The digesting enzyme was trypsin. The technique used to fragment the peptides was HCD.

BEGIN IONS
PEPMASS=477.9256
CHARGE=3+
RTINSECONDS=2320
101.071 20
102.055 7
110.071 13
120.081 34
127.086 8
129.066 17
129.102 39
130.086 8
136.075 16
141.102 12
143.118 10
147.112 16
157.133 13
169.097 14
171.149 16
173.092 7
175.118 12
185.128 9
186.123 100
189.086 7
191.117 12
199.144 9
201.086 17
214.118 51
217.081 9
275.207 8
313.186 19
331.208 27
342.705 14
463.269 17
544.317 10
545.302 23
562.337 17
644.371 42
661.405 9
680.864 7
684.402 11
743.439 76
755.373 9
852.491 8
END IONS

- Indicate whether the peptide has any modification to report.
  No, none to report.

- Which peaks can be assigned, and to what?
  y_1 +K = 147.112 | y_2 +K = 275.207 | y_4 +GM = 463.269 | y_5 +V = 562.337 | y_6 +V = 661.405 | y_6^2 = 331.208 | y_10^2 = 544.317 | y_13^2 +GSE = 680.864 | b_2 +AG = 129.066 | y_1-18 = 129.102 | y_1-17 = 130.086 | a_2 = 101.071 | E immonium = 102.055

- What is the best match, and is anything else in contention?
  1. AGSEGLQQVVGMKK	0.99

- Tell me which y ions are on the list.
  y1, y2, y4, y5, y6, y10 and y13.

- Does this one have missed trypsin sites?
  The chain stayed uncut after K13, which makes 1.

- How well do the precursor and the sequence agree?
  The theoretical m/z is 477.9257, which gives an error of -0.1 ppm.